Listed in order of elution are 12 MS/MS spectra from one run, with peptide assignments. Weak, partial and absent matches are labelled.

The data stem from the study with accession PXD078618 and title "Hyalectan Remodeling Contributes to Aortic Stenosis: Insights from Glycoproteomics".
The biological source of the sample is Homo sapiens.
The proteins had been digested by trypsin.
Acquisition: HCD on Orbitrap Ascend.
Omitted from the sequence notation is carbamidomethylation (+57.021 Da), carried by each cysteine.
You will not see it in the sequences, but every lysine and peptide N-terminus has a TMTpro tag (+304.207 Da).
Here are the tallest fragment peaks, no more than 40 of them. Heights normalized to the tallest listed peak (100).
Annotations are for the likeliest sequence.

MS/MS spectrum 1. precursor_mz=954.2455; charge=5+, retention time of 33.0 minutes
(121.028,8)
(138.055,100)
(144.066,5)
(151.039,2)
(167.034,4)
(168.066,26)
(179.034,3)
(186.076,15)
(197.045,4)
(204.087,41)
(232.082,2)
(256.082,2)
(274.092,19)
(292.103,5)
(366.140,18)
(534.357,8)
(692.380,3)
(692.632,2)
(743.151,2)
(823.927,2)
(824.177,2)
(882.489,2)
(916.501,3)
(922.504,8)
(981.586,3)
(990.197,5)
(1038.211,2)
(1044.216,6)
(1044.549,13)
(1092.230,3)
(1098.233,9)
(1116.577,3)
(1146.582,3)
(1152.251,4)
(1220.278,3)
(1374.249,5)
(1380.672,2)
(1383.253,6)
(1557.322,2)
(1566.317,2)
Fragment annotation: no assignments
Putative IDs: not identified
Measured neutral mass: 4766.191 Da

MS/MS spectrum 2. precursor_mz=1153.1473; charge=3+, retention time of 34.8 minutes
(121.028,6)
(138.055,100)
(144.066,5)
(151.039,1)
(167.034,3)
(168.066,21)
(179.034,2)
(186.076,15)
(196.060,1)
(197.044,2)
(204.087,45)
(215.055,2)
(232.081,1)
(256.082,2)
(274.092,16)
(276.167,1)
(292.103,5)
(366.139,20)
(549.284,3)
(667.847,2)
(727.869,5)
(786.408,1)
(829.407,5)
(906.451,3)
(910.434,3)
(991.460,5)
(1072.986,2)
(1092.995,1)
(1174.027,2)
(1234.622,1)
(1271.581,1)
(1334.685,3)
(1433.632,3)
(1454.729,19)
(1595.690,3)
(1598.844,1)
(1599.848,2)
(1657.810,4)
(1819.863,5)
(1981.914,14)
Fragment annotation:
- 276.167: y2
- 549.284: b2
- 138.055: oxonium HexNAc fragment
- 144.066: oxonium HexNAc fragment
- 168.066: oxonium HexNAc-2H2O
- 186.076: oxonium HexNAc-H2O
- 204.087: oxonium HexNAc
- 274.092: oxonium NeuAc-H2O
- 292.103: oxonium NeuAc
- 366.139: oxonium HexHexNAc
- 727.869: Y1²⁺
- 829.407: Y2²⁺
- 910.434: Y3²⁺
- 991.460: Y4²⁺
- 1454.729: Y1
- 1657.810: Y2
- 1819.863: Y3
- 1981.914: Y4
Putative IDs: {"EDALN(+2204.77)ETR via the M+1 peak": 0.90}
Modifications: an N-glycan of composition HexNAc4Hex5NeuAc2 on N5
Measured neutral mass: 3456.420 Da (M+1 peak)

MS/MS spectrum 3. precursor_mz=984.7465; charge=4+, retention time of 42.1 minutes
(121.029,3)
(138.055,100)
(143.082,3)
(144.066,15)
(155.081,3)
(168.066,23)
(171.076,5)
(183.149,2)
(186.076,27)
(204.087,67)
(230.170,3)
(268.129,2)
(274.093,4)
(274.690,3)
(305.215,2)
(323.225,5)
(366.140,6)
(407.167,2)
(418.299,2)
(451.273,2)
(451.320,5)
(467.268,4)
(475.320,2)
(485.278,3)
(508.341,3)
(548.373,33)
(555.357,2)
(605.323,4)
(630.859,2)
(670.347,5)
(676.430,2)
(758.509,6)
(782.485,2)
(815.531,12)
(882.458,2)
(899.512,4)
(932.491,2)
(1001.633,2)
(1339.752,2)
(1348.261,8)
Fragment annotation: no assignments
Putative IDs: unknown
Measured neutral mass: 3934.957 Da

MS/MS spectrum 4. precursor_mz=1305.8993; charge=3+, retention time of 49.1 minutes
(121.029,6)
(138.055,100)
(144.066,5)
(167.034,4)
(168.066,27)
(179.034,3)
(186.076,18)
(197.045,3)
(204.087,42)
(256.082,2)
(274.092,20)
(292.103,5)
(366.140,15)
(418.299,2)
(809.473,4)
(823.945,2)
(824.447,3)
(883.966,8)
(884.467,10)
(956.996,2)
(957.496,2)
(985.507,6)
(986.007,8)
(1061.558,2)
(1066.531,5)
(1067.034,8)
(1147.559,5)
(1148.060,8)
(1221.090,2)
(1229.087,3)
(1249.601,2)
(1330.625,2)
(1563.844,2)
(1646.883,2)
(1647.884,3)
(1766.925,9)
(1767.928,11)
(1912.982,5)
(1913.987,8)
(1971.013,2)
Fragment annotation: no assignments
Putative IDs: no reliable match
Measured neutral mass: 3914.676 Da

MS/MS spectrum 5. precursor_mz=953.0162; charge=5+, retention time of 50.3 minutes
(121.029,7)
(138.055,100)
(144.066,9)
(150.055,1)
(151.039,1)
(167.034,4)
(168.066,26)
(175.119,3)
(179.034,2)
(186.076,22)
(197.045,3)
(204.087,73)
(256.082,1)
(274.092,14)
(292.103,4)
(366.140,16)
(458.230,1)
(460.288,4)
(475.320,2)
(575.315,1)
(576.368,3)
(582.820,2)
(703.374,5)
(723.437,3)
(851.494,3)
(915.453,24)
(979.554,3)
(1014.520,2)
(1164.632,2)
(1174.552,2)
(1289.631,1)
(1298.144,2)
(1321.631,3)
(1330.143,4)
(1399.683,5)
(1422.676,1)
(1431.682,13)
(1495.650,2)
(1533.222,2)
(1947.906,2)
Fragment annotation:
- 175.119: y1
- 460.288: y4
- 575.315: y5
- 703.374: y6
- 915.453: y8
- 458.230: y8²⁺
- 1014.520: y9
- 1174.552: y10
- 1495.650: y13
- 475.320: b2
- 576.368: b3
- 723.437: b4
- 851.494: b5
- 979.554: b6
- 1164.632: b8
- 138.055: oxonium HexNAc fragment
- 144.066: oxonium HexNAc fragment
- 168.066: oxonium HexNAc-2H2O
- 186.076: oxonium HexNAc-H2O
- 204.087: oxonium HexNAc
- 366.140: oxonium HexHexNAc
- 1330.143: Y0²⁺
- 1431.682: Y1²⁺
- 1533.222: Y2²⁺
Putative IDs: {"GLTFQQNASSM(+15.99)CVPDQDTAIR, glycosylated (about 2102 Da of glycan, composition uncertain)": 0.90}
Measured neutral mass: 4760.045 Da

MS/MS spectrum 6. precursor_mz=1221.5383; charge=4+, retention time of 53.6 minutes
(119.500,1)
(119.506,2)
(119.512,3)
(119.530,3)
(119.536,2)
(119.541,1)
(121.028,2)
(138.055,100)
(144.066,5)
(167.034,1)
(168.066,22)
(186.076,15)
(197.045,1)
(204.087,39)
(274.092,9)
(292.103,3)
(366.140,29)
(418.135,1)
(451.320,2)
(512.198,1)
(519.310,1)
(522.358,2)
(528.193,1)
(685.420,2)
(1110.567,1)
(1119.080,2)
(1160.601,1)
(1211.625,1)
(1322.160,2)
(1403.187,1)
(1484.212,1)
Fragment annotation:
- 451.320: y1
- 522.358: y2
- 685.420: y3
- 519.310: b2
- 138.055: oxonium HexNAc fragment
- 144.066: oxonium HexNAc fragment
- 168.066: oxonium HexNAc-2H2O
- 186.076: oxonium HexNAc-H2O
- 204.087: oxonium HexNAc
- 366.140: oxonium HexHexNAc
- 512.198: oxonium HexHexNAcFuc
- 528.193: oxonium Hex2HexNAc
- 1119.080: Y0²⁺
- 1322.160: Y2²⁺
- 1403.187: Y3²⁺
- 1484.212: Y4²⁺
Putative IDs: {"VDLEDFENNTAYAK carrying about 2645 Da of N-glycan of unsettled composition, taking the precursor as the M+1 isotope peak": 0.90}
Measured neutral mass: 4882.124 Da

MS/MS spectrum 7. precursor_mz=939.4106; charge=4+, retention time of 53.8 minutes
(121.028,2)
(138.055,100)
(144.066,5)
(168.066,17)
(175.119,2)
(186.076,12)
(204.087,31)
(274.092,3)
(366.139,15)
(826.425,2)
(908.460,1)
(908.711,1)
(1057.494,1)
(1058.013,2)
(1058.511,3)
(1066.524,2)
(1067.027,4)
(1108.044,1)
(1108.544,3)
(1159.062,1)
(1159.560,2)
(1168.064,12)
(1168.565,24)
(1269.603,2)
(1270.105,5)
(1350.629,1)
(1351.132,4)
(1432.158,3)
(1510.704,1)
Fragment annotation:
- 175.119: y1
- 826.425: b5
- 1057.494: b7
- 1058.511: y9-NH3
- 138.055: oxonium HexNAc fragment
- 144.066: oxonium HexNAc fragment
- 168.066: oxonium HexNAc-2H2O
- 186.076: oxonium HexNAc-H2O
- 204.087: oxonium HexNAc
- 366.139: oxonium HexHexNAc
- 1066.524: Y0²⁺
- 1168.064: Y1²⁺
- 1269.603: Y2²⁺
- 1350.629: Y3²⁺
- 1067.027: Y0²⁺ isotope
- 1168.565: Y1²⁺ isotope
- 1270.105: Y2²⁺ isotope
Putative IDs: {"GTFTDCALAN(+1622.58)MTEQIR": 0.90}
Modifications: an N-glycan of composition HexNAc4Hex5 on N10
Error: -1.2 ppm
Measured neutral mass: 3753.613 Da

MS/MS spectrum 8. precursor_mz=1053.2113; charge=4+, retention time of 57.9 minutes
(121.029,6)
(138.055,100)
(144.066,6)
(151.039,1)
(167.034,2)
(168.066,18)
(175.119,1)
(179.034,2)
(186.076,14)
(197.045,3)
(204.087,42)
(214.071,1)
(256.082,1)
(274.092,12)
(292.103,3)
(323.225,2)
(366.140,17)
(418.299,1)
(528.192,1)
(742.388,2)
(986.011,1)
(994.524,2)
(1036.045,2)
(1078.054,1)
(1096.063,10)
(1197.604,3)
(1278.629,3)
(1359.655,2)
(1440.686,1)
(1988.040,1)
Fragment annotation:
- 175.119: y1
- 742.388: y5
- 418.299: b1
- 138.055: oxonium HexNAc fragment
- 144.066: oxonium HexNAc fragment
- 168.066: oxonium HexNAc-2H2O
- 186.076: oxonium HexNAc-H2O
- 204.087: oxonium HexNAc
- 274.092: oxonium NeuAc-H2O
- 292.103: oxonium NeuAc
- 366.140: oxonium HexHexNAc
- 528.192: oxonium Hex2HexNAc
- 994.524: Y0²⁺
- 1096.063: Y1²⁺
- 1197.604: Y2²⁺
- 1278.629: Y3²⁺
- 1359.655: Y4²⁺
- 1440.686: Y5²⁺
- 1988.040: Y0
Putative IDs: {"LANLTQGEDQYYLR with an N-glycan of about 2222 Da, composition not settled": 0.90}
Measured neutral mass: 4208.816 Da

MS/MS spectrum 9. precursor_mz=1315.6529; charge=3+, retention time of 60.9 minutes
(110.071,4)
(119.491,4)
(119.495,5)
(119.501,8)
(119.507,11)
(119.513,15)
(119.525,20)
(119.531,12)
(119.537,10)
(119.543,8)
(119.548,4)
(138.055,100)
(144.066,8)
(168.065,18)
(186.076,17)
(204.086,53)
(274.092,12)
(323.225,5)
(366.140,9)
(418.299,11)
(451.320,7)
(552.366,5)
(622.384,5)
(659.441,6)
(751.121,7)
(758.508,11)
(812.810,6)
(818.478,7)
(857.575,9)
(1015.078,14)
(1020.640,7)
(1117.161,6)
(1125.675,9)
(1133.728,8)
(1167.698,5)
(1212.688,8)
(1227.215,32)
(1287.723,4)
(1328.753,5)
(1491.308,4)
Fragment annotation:
- 451.320: y1
- 552.366: y2
- 418.299: b1
- 659.441: b3
- 758.508: b4
- 857.575: b5
- 1020.640: b6
- 1133.728: b7
- 138.055: oxonium HexNAc fragment
- 144.066: oxonium HexNAc fragment
- 168.065: oxonium HexNAc-2H2O
- 186.076: oxonium HexNAc-H2O
- 204.086: oxonium HexNAc
- 274.092: oxonium NeuAc-H2O
- 366.140: oxonium HexHexNAc
- 818.478: Y1³⁺
- 1125.675: Y0²⁺
- 1227.215: Y1²⁺
- 1328.753: Y2²⁺
- 110.071: Imm-H
Putative IDs: {"LLQVVYLHSNNITK carrying about 1695 Da of N-glycan of unsettled composition": 0.90}
Measured neutral mass: 3943.937 Da

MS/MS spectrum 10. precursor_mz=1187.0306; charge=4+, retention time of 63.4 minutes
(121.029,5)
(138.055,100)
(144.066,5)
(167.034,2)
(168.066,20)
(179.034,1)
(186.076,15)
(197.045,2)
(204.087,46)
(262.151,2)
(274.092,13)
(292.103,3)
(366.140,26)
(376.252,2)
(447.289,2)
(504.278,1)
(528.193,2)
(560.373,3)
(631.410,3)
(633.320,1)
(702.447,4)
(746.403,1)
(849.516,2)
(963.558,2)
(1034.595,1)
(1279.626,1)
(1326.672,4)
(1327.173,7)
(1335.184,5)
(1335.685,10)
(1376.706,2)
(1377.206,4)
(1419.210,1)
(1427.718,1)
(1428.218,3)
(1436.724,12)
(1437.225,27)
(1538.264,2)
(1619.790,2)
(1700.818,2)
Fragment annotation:
- 262.151: y2
- 504.278: y4
- 633.320: y5
- 746.403: y6
- 1279.626: y11
- 376.252: b1
- 447.289: b2
- 560.373: b3
- 631.410: b4
- 702.447: b5
- 849.516: b6
- 963.558: b7
- 1034.595: b8
- 138.055: oxonium HexNAc fragment
- 144.066: oxonium HexNAc fragment
- 168.066: oxonium HexNAc-2H2O
- 186.076: oxonium HexNAc-H2O
- 204.087: oxonium HexNAc
- 274.092: oxonium NeuAc-H2O
- 292.103: oxonium NeuAc
- 366.140: oxonium HexHexNAc
- 528.193: oxonium Hex2HexNAc
- 1335.184: Y0²⁺
- 1436.724: Y1²⁺
- 1538.264: Y2²⁺
- 1335.685: Y0²⁺ isotope
- 1437.225: Y1²⁺ isotope
Putative IDs: {"AALAAFNAQNN(+2075.73)GSNFQLEEISR": 0.90}
Modifications: an N-glycan of composition HexNAc4Hex6NeuAc1 on N11
Error: +2.2 ppm
Measured neutral mass: 4744.093 Da

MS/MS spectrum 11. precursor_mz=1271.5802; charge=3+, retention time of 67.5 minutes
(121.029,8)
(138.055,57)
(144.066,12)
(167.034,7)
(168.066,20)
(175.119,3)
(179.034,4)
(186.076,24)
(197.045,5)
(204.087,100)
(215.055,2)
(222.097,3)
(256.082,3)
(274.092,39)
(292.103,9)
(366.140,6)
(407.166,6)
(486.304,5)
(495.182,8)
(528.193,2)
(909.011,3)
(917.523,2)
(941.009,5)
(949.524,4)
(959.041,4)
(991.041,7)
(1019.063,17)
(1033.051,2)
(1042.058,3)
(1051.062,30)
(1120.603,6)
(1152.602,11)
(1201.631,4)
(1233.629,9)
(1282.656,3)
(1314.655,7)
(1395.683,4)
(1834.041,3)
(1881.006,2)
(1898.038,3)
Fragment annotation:
- 175.119: y1
- 486.304: y4
- 1152.602: b8
- 1282.656: b9-NH3
- 138.055: oxonium HexNAc fragment
- 144.066: oxonium HexNAc fragment
- 168.066: oxonium HexNAc-2H2O
- 186.076: oxonium HexNAc-H2O
- 204.087: oxonium HexNAc
- 366.140: oxonium HexHexNAc
- 528.193: oxonium Hex2HexNAc
- 949.524: Y0²⁺
- 1051.062: Y1²⁺
- 1233.629: Y3²⁺
- 1314.655: Y4²⁺
- 1395.683: Y5²⁺
- 1898.038: Y0
Putative IDs: {"M(+15.99)IENGSLSFLPTLR, glycosylated (about 1915 Da of glycan, composition uncertain)": 0.90}
Measured neutral mass: 3811.719 Da

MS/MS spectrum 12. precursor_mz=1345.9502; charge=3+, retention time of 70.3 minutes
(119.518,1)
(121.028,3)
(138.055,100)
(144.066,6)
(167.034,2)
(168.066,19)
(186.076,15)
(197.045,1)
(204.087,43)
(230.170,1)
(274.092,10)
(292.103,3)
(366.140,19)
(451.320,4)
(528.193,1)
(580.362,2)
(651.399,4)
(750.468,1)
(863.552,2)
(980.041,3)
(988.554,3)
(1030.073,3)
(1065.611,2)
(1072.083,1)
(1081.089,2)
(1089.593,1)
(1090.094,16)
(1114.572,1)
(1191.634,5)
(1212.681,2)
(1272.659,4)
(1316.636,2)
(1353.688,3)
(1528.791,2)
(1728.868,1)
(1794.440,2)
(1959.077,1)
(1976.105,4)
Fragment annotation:
- 451.320: y1
- 580.362: y2
- 651.399: y3
- 750.468: y4
- 863.552: y5
- 1065.611: y7
- 1212.681: y8
- 138.055: oxonium HexNAc fragment
- 144.066: oxonium HexNAc fragment
- 168.066: oxonium HexNAc-2H2O
- 186.076: oxonium HexNAc-H2O
- 204.087: oxonium HexNAc
- 274.092: oxonium NeuAc-H2O
- 292.103: oxonium NeuAc
- 366.140: oxonium HexHexNAc
- 528.193: oxonium Hex2HexNAc
- 988.554: Y0²⁺
- 1090.094: Y1²⁺
- 1191.634: Y2²⁺
- 1272.659: Y3²⁺
- 1353.688: Y4²⁺
- 1976.105: Y0
Putative IDs: {"NMTLFSDLVAEK, glycosylated (about 2060 Da of glycan, composition uncertain)": 0.90}
Measured neutral mass: 4034.829 Da